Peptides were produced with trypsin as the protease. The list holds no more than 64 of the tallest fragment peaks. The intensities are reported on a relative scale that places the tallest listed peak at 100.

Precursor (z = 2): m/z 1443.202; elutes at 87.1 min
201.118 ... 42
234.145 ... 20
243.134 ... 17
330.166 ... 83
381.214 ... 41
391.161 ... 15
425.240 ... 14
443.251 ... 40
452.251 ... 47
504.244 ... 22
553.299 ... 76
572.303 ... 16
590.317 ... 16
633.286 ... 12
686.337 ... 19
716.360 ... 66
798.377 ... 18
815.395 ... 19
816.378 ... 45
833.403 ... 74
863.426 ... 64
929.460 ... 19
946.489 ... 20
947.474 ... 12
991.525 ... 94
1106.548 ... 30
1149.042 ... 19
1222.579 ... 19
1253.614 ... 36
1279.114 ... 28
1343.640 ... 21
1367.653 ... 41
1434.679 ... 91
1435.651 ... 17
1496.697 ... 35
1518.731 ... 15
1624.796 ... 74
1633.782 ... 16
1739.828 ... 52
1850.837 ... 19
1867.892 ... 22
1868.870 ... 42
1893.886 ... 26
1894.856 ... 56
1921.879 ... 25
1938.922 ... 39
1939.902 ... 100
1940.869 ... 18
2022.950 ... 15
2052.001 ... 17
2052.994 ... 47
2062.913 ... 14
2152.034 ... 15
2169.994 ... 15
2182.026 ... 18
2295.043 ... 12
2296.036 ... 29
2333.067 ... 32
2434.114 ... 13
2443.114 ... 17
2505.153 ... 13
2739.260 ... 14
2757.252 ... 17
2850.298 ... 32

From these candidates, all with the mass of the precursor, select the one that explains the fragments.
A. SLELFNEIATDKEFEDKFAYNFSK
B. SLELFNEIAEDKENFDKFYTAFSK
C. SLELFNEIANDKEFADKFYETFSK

B fits best.

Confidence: confident, 99%
Assignments: y2+ at 234.145, y3+ at 381.214, y4+ at 452.251, y5+ at 553.299, y6+ at 716.360, y7+ at 863.426, y8+ at 991.525, y9+ at 1106.548, y10+ at 1253.614, y11+ at 1367.653, y12+ at 1496.697, y13+ at 1624.796, y14+ at 1739.828, y15+ at 1868.870, y16+ at 1939.902, y17+ at 2052.994, y18+ at 2182.026, y19+ at 2296.036, y20+ at 2443.114, b3+ at 330.166, b4+ at 443.251, b5+ at 590.317, b7+ at 833.403, b8+ at 946.489, b13+ at 1518.731, b16+ at 1894.856, b17+ at 2022.950, b18+ at 2169.994, b19+ at 2333.067, b20+ at 2434.114, b21+ at 2505.153, b23+ at 2739.260, y15-H2O+ at 1850.837, y16-H2O+ at 1921.879, b4-H2O+ at 425.240, b5-H2O+ at 572.303, b6-H2O+ at 686.337, b7-H2O+ at 815.395, b7-NH3+ at 816.378, b8-NH3+ at 929.460, b18-H2O+ at 2152.034, precursor-NH3++ at 1434.679, LE internal at 243.134, FNE internal at 391.161, ELFN internal at 504.244